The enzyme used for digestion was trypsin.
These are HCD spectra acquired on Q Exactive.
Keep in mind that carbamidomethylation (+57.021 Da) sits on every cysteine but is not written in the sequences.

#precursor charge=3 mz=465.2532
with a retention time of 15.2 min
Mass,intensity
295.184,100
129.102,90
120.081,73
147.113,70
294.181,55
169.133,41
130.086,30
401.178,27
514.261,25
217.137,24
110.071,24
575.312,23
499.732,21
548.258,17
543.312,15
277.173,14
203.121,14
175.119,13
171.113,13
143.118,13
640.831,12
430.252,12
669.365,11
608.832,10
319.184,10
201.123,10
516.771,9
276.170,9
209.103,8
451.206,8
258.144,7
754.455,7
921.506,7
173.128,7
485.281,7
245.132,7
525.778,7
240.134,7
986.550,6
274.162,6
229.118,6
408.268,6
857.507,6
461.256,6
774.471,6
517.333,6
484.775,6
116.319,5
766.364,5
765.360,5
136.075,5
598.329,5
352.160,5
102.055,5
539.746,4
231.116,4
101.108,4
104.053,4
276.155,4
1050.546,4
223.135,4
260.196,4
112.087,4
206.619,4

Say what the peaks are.
ion	m/z
y1	147.113
y2	276.155
y4	517.333
y6	774.471
y7	921.506
y7 2+	461.256
y8	1050.546
y8 2+	525.778
y9 2+	575.312
y10 2+	640.831
b2	245.132
y1-H2O	129.102
y1-NH3	130.086
y2-H2O	258.144
y7-CH4SO	857.507
y8-CH4SO	986.550
y8-H2O 2+	516.771
y9-CH4SO 2+	543.312
y10-CH4SO 2+	608.832
a2	217.137
K immonium	101.108
E immonium	102.055
M immonium	104.053

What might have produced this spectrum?
1. LMVEM[Oxidation]EKKLEK	confident

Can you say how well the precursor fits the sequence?
From the calculated m/z, 465.2525, an error of +1.5 ppm follows.

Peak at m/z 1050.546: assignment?
The peak at m/z 1050.546 is the ion y8, which here means the last 8 residues (EMEKKLEK), charge 1+.

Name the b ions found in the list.
b2.